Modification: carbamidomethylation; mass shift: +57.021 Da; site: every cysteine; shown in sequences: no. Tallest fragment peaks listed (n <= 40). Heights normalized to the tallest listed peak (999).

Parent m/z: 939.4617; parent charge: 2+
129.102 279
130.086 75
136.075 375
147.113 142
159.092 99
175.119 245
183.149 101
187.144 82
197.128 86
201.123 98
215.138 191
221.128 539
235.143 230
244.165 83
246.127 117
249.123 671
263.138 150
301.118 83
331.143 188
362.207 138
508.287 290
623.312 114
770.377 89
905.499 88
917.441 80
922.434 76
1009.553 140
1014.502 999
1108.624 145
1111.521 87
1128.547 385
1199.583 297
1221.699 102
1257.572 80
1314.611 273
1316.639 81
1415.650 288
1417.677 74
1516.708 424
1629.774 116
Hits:
1. TFITTDANPFFDSFVR [99%]
Modified residues: none; Chemical formula: C88H124N20O26; Calculated monoisotopic mass: 1876.8996 Da; Precursor error: +4.9 ppm; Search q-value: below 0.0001; Taxon: Nasonia vitripennis
Fragment assignments:
| m/z | ion |
|---|---|
| 175.119 | y1+ |
| 187.144 | int. IT-CO |
| 197.128 | int. IT-H2O |
| 215.138 | int. IT |
| 221.128 | a2+ |
| 249.123 | b2+ |
| 362.207 | b3+ |
| 508.287 | y4+ |
| 623.312 | y5+ |
| 770.377 | y6+ |
| 917.441 | y7+ |
| 1014.502 | y8+ |
| 1111.521 | y9-NH3+ |
| 1128.547 | y9+ |
| 1199.583 | y10+ |
| 1314.611 | y11+ |
| 1415.650 | y12+ |
| 1516.708 | y13+ |
| 1629.774 | y14+ |

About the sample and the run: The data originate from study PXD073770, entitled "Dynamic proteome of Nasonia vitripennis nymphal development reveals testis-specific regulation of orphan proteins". Sample: Nasonia vitripennis. enzyme=trypsin. Instrument = Q Exactive HF.